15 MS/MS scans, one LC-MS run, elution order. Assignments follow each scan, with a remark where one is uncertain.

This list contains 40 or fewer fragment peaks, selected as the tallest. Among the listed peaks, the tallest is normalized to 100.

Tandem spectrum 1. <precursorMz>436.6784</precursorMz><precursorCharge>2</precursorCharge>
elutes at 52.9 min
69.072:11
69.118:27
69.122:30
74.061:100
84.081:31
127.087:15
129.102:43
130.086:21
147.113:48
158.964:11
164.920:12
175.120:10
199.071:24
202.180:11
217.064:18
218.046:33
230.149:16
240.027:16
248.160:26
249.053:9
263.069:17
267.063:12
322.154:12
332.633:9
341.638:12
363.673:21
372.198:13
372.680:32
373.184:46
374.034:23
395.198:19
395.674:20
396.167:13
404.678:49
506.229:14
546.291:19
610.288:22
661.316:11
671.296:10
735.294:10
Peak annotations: {"immonium T": 74.061, "immonium K-NH3": 84.081, "y1-H2O": 129.102, "y1-NH3": 130.086, "y1": 147.113, "b2-CH4SO": 199.071, "y2-H2O": 230.149, "y2": 248.160, "b2": 263.069, "y3": 395.198, "prec-CH4SO²⁺": 404.678, "y4-NH3": 506.229, "y5-CH4SO": 546.291, "y5": 610.288, "y6-CH4SO": 661.316}
Leading candidate: M(+15.99)DSQM(+15.99)TK (prob. 0.99)
Chemical formula: C32H57N9O15S2 | Matched intensity: 51% | Backbone bonds with an ion: 4 of 6 | Protein: Syntaxin-1B (stx1b, Q9I9P6)

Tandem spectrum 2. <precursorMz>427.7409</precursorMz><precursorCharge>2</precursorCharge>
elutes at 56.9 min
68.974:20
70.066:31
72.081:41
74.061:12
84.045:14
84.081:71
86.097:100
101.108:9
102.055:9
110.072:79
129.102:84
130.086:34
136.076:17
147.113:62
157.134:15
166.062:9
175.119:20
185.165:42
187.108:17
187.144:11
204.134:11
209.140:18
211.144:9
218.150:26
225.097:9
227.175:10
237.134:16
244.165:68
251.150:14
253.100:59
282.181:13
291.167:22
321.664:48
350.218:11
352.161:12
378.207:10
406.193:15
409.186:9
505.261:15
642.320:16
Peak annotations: {"immonium V": 72.081, "immonium K-NH3": 84.081, "immonium L/I": 86.097, "immonium K": 101.108, "immonium H": 110.072, "y1-H2O": 129.102, "y1-NH3": 130.086, "y1": 147.113, "a2": 185.165, "y2-NH3": 187.108, "y2": 204.134, "internal HV-CO": 209.140, "internal HV": 237.134, "internal IH": 251.150, "y3": 291.167, "y6²⁺": 321.664, "b3": 350.218, "internal HVD": 352.161, "y7²⁺": 378.207, "y4": 406.193, "y5": 505.261, "y6": 642.320}
Leading candidate: VIHVDSGK (prob. 0.99)
Chemical formula: C37H63N11O12 | Matched intensity: 68% | Backbone bonds with an ion: 7 of 7

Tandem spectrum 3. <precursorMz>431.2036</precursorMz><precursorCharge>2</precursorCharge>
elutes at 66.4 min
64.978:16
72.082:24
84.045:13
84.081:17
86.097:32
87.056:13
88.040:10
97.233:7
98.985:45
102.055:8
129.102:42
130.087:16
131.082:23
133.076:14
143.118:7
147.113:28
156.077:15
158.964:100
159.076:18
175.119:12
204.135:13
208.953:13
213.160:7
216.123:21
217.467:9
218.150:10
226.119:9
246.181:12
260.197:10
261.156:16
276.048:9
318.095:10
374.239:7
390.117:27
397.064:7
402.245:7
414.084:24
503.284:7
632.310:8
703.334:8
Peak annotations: {"immonium E-H2O": 84.045, "immonium K-NH3": 84.081, "immonium L/I": 86.097, "a1": 87.056, "immonium D": 88.040, "immonium E": 102.055, "y1-H2O": 129.102, "y1-NH3": 130.087, "y1": 147.113, "y2": 261.156, "y3": 374.239, "y4": 503.284}
Leading candidate: NDEELNK (prob. 0.80); alternatively SAADDINR (prob. 0.15)
Different peptides fit this precursor.

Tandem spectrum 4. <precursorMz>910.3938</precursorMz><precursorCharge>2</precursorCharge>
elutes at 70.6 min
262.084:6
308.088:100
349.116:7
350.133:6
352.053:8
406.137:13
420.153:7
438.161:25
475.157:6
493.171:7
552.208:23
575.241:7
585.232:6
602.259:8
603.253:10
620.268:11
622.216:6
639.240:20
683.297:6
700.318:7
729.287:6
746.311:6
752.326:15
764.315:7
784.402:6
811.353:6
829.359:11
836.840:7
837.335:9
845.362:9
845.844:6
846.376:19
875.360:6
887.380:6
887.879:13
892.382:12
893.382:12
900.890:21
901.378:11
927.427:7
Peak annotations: {"y5": 603.253, "b9": 845.362, "prec-H2O²⁺": 901.378}
Leading candidate: AETEGNGSVVESGPDEDK (prob. 0.60)

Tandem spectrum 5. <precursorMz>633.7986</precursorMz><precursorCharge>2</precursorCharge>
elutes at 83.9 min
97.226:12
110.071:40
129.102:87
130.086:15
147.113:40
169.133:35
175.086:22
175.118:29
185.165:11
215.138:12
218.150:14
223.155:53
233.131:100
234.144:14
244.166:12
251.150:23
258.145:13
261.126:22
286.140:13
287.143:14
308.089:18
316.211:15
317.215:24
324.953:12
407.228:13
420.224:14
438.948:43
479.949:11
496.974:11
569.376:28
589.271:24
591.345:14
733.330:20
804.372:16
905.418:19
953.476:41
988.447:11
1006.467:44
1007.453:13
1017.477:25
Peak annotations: {"y1-H2O": 129.102, "y1-NH3": 130.086, "y1": 147.113, "a2": 233.131, "y2-NH3": 258.145, "b2": 261.126, "y6": 733.330, "y7": 804.372, "y8": 905.418, "y9-H2O": 988.447, "y9": 1006.467}
Leading candidate: M(+15.99)ITTAAEEEQK (prob. 0.99)
Chemical formula: C51H87N13O22S | Matched intensity: 39% | Backbone bonds with an ion: 5 of 10 | Protein: RNA helicase aquarius isoform X1 (aqr, A0AC58HMG0)

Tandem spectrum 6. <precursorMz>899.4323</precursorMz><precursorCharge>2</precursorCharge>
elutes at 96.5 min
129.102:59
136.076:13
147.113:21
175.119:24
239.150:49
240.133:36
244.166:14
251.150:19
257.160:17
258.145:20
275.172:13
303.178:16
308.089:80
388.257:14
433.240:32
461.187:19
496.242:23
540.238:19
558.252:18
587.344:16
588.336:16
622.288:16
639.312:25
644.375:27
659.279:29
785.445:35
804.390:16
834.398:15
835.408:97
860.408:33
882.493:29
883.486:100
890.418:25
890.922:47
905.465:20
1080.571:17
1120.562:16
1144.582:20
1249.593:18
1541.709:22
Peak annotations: {"y1-H2O": 129.102, "immonium Y": 136.076, "y1": 147.113, "b2-H2O": 239.150, "b2-NH3": 240.133, "b2": 257.160, "y2-NH3": 258.145, "y2": 275.172, "y4": 433.240, "y14²⁺": 835.408, "prec-H2O²⁺": 890.418, "prec-NH3²⁺": 890.922, "y8": 905.465, "y10": 1120.562, "y11": 1249.593, "y13": 1541.709}
Leading candidate: QKYEESQTELESAQK (prob. 0.99)
Chemical formula: C75H120N20O31 | Matched intensity: 44% | Backbone bonds with an ion: 8 of 14

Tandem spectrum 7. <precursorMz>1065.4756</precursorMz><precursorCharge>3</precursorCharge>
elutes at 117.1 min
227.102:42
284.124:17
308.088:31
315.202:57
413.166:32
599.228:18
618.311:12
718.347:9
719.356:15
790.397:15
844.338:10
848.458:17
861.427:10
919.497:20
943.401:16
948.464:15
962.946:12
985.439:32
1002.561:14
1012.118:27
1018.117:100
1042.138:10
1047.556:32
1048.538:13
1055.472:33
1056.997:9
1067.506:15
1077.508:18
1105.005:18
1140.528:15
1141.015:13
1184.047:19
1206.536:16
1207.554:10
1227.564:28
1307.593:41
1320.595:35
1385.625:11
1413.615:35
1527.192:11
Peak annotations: {"internal PE": 227.102, "internal PEG": 284.124, "y3": 315.202, "internal PEGE": 413.166, "internal PEGEGE": 599.228, "y6": 618.311, "y14²⁺": 718.347, "y7": 719.356, "y8": 790.397, "y9": 861.427, "y10": 948.464, "y19²⁺": 962.946, "y31³⁺": 1018.117, "y21²⁺": 1055.472, "y11": 1077.508, "y22²⁺": 1105.005, "y23²⁺": 1140.528, "y24²⁺": 1184.047, "y12": 1206.536, "y25²⁺": 1227.564, "y13": 1307.593, "y27²⁺": 1320.595, "y29²⁺": 1413.615}
Leading candidate: AAPEGEGESSAVANGEDSTKTEESAATSSEPAK (prob. 0.99)
Chemical formula: C127H204N36O60 | Matched intensity: 68% | Backbone bonds with an ion: 19 of 32 | Protein: Myristoylated alanine-rich C-kinase substrate (marcksb, F6NXD5)

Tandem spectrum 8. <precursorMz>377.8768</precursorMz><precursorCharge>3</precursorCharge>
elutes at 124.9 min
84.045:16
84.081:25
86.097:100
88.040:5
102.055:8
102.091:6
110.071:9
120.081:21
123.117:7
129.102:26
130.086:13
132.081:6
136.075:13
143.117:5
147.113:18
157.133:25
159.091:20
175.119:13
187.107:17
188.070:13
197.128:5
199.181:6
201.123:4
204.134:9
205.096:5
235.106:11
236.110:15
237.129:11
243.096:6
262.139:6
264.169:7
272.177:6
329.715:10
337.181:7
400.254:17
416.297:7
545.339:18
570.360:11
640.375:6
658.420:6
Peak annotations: {"immonium E-H2O": 84.045, "immonium K-NH3": 84.081, "immonium L/I": 86.097, "a1": 102.055, "immonium W": 159.091, "y1": 175.119, "y4-H2O²⁺": 264.169, "y5²⁺": 329.715, "y3": 416.297, "y4": 545.339, "y5": 658.420}
Leading candidate: EGTWIELKR (prob. 0.99)
Chemical formula: C51H82N14O15 | Matched intensity: 43% | Backbone bonds with an ion: 4 of 8 | Protein: Large ribosomal subunit protein eL21 (rpl21, Q6IQQ0)

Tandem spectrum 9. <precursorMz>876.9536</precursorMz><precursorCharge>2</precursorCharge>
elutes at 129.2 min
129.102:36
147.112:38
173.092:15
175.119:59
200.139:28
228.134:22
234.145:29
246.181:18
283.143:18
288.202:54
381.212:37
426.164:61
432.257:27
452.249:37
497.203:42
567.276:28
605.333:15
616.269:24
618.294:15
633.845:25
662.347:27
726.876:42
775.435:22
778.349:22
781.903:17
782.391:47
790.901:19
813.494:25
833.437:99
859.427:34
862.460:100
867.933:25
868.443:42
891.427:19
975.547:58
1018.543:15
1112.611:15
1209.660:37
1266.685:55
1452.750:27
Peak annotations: {"b2": 173.092, "y1": 175.119, "b3-H2O": 283.143, "y4": 432.257, "y11²⁺": 605.333, "y12²⁺": 633.845, "y6": 662.347, "y14²⁺": 726.876, "y7": 775.435, "b8": 778.349, "y15-H2O²⁺": 781.903, "y15-NH3²⁺": 782.391, "y15²⁺": 790.901, "y8": 862.460, "prec-H2O²⁺": 867.933, "prec-NH3²⁺": 868.443, "b9": 891.427, "y9": 975.547, "y10": 1112.611, "y11": 1209.660, "y12": 1266.685, "y14": 1452.750}
Leading candidate: TAQGEGPHLSLTEAVSR (prob. 0.90)
Chemical formula: C73H121N23O27 | Matched intensity: 53% | Backbone bonds with an ion: 11 of 16

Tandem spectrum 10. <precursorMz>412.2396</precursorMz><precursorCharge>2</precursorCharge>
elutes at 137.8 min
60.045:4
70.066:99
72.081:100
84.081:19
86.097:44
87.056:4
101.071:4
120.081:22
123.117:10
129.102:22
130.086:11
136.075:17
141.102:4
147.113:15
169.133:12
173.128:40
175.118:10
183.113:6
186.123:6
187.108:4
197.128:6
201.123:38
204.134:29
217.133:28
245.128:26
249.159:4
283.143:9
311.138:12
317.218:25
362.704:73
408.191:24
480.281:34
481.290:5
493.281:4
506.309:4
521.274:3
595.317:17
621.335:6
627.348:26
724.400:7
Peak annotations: {"immonium P": 70.066, "immonium V": 72.081, "immonium K-NH3": 84.081, "immonium L/I": 86.097, "immonium F": 120.081, "y1-H2O": 129.102, "y1-NH3": 130.086, "immonium Y": 136.075, "y1": 147.113, "a2": 169.133, "y2-H2O": 186.123, "y2-NH3": 187.108, "b2": 197.128, "y2": 204.134, "internal PF-CO": 217.133, "internal PF": 245.128, "internal FY-CO": 283.143, "internal FY": 311.138, "y3": 317.218, "y6²⁺": 362.704, "internal PFY": 408.191, "y4": 480.281, "internal PFYL": 521.274, "y5": 627.348, "y6": 724.400}
Leading candidate: VPFYLGK (prob. 0.99)
Chemical formula: C42H62N8O9 | Matched intensity: 81% | Backbone bonds with an ion: 6 of 6 | Protein: Heterogeneous nuclear ribonucleoprotein U (hnrnpub, Q5RHQ7)

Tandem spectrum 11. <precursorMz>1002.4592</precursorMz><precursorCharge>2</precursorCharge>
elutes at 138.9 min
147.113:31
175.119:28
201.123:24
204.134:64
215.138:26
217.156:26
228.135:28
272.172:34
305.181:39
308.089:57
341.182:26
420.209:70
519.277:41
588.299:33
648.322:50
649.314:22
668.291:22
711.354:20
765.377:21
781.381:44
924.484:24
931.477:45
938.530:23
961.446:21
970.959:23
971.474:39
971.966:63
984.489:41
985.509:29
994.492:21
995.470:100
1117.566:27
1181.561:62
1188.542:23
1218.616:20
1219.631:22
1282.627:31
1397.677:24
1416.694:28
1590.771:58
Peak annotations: {"y1": 147.113, "y2": 204.134, "y3": 305.181, "b4-H2O": 341.182, "y4": 420.209, "y5": 519.277, "y6": 648.322, "y9-CH4SO": 931.477, "y9": 995.470, "y11-CH4SO": 1117.566, "y11": 1181.561, "y12-CH4SO": 1218.616, "y12": 1282.627}
Leading candidate: LGTSTM(+15.99)DTSVSM(+15.99)IEVDTGK (prob. 0.99)
Chemical formula: C80H138N20O35S2 | Matched intensity: 42% | Backbone bonds with an ion: 9 of 18

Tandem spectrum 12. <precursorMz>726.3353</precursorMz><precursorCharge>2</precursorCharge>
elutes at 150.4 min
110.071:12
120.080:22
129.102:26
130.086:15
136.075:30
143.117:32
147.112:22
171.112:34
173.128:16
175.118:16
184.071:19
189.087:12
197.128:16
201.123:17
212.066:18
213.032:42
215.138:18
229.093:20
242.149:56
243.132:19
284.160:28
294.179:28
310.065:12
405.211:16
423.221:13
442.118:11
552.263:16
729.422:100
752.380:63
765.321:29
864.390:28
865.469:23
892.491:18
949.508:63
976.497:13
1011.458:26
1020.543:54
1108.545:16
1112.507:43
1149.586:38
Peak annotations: {"immonium F": 120.080, "y1-H2O": 129.102, "y1-NH3": 130.086, "y1": 147.112, "b2-NH3": 212.066, "b2": 229.093, "y2": 294.179, "y3-H2O": 405.211, "y3": 423.221, "b4-NH3": 442.118, "y4": 552.263, "y6": 752.380, "y7": 865.469, "y8-NH3": 976.497, "y9": 1108.545}
Leading candidate: NNDDQISLEEFK (prob. 0.95)
Chemical formula: C61H94N16O25 | Matched intensity: 29% | Backbone bonds with an ion: 8 of 11 | Protein: Visinin-like protein 1 (vsnl1a, F6NI63)
Probably co-isolated: GLAVTFVSDETDAK [z=2] - b2 171.112, b3 242.149, y7 765.321, y8 864.390, y9 1011.458, y10 1112.507

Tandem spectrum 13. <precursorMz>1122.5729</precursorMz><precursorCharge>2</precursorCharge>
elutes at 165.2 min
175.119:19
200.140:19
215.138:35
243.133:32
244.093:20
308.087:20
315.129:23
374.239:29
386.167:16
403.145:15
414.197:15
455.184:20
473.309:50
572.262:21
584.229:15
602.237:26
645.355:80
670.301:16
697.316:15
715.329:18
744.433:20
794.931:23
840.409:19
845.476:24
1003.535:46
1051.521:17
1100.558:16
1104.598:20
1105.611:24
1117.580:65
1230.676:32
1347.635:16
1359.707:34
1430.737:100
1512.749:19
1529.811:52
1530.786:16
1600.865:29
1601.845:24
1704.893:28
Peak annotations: {"a2": 215.138, "b2": 243.133, "internal DQ": 244.093, "internal ADQ": 315.129, "y3": 374.239, "internal ADQA": 386.167, "internal ESAD": 403.145, "internal DQAV": 414.197, "y4": 473.309, "y6": 645.355, "b7-H2O": 697.316, "b7": 715.329, "y7": 744.433, "y8": 845.476, "y10": 1003.535, "y11-NH3": 1100.558, "y11": 1117.580, "y12": 1230.676, "y13": 1359.707, "y14": 1430.737, "y15": 1529.811, "y16": 1600.865}
Leading candidate: IESADQAVAELNGTTVGDVNIK (prob. 0.99)
Chemical formula: C94H158N26O37 | Matched intensity: 68% | Backbone bonds with an ion: 13 of 21 | Protein: Negative elongation factor E (nelfe, Q1LWQ2)

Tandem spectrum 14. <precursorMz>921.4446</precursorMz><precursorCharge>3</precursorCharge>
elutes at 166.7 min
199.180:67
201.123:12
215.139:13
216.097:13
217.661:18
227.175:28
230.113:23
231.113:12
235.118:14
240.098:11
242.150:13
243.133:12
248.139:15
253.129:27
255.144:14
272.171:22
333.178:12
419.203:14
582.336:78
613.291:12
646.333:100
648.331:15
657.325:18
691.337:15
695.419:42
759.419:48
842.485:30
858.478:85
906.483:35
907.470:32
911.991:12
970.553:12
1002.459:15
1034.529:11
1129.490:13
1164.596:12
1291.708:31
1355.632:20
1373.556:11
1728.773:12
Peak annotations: {"a2": 199.180, "b2": 227.175, "internal LGA": 242.150, "y2-NH3": 255.144, "y2": 272.171, "y3": 419.203, "y6-CH4SO": 582.336, "y6": 646.333, "y7-CH4SO": 695.419, "y7": 759.419, "y8-CH4SO": 842.485, "y8": 906.483, "b16²⁺": 1002.459, "y9": 1034.529, "b14": 1728.773}
Leading candidate: LLESLQENHYQEDEQFLGAVM(+15.99)PR (prob. 0.90)
Chemical formula: C120H184N32O41S | Matched intensity: 53% | Backbone bonds with an ion: 7 of 22 | Protein: Selenide, water dikinase 1 (sephs1, Q7ZW38)

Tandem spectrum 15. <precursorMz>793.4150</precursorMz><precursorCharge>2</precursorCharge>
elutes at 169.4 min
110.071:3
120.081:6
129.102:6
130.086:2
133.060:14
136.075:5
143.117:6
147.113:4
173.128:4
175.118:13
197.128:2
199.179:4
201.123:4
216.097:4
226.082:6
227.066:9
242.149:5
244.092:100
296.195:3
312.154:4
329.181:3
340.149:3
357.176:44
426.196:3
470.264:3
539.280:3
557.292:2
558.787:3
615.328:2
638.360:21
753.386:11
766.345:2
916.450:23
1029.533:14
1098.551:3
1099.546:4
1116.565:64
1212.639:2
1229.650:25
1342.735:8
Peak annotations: {"immonium F": 120.081, "immonium Y": 136.075, "internal IS-CO": 173.128, "y1": 175.118, "internal IS": 201.123, "a2": 216.097, "b2-H2O": 226.082, "b2-NH3": 227.066, "internal QL": 242.149, "b2": 244.092, "a3": 329.181, "b3-NH3": 340.149, "b3": 357.176, "b4": 470.264, "b5-H2O": 539.280, "b5": 557.292, "y9²⁺": 558.787, "y10²⁺": 615.328, "y5": 638.360, "y6": 753.386, "y7": 916.450, "y8": 1029.533, "y9-H2O": 1098.551, "y9-NH3": 1099.546, "y9": 1116.565, "y10": 1229.650, "y11": 1342.735}
Leading candidate: DQLISLYDSFTKR (prob. 0.99)
Chemical formula: C71H112N18O23 | Matched intensity: 88% | Backbone bonds with an ion: 8 of 12 | Protein: Apolipoprotein A-IV (apoa4b.1, Q3B7G4)

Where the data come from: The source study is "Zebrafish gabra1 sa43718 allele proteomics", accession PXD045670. This one is from Danio rerio. TCA precipitation, PreOmics iST tryptic digestion, C18 nanoLC (180 min gradient), Q Exactive Plus DDA top10 positive mode, label-free spectral counts. The protease here was trypsin.